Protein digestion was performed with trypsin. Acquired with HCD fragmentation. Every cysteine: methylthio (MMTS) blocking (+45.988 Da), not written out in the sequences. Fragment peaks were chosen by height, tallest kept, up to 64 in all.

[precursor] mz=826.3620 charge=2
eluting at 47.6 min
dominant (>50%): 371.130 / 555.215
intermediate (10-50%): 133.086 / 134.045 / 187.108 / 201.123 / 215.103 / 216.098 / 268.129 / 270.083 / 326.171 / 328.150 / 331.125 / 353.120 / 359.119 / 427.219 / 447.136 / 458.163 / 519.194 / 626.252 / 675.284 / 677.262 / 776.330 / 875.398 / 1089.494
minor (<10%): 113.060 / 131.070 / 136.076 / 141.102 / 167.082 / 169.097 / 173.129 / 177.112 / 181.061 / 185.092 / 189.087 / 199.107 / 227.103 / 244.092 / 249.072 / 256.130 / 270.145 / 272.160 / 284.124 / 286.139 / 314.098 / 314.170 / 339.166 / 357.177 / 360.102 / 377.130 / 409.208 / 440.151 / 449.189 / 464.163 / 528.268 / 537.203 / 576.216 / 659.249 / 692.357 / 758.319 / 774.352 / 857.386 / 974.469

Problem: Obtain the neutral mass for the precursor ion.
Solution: 1650.709 Da, obtained as 2 × (m/z − 1.00728).

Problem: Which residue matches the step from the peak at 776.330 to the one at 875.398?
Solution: Gap 99.068: valine (V), residue mass 99.068.

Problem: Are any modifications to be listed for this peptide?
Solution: No modification to report.

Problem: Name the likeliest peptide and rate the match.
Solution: TPEVTCVVVDVSQDD (99%)

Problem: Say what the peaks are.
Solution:
134.05 y1
249.07 y2
377.13 y3
464.16 y4
199.11 b2
328.15 b3
427.22 b4
528.27 b5
677.26 b6
776.33 b7
875.40 b8
974.47 b9
1089.49 b10
359.12 y3-H2O
360.10 y3-NH3
447.14 y4-NH3
409.21 b4-H2O
659.25 b6-H2O
758.32 b7-H2O
857.39 b8-H2O
314.17 int VVD
326.17 int PEV
331.13 int SQD
449.19 int VTCV
576.22 int PEVTC
675.28 int PEVTCV

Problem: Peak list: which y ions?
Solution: y1, y2, y3 and y4.

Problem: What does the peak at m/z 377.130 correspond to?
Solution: The peak at m/z 377.130 is assigned to y3, which represents the last 3 residues (QDD), charge 1+.

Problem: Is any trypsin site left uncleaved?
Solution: There are none.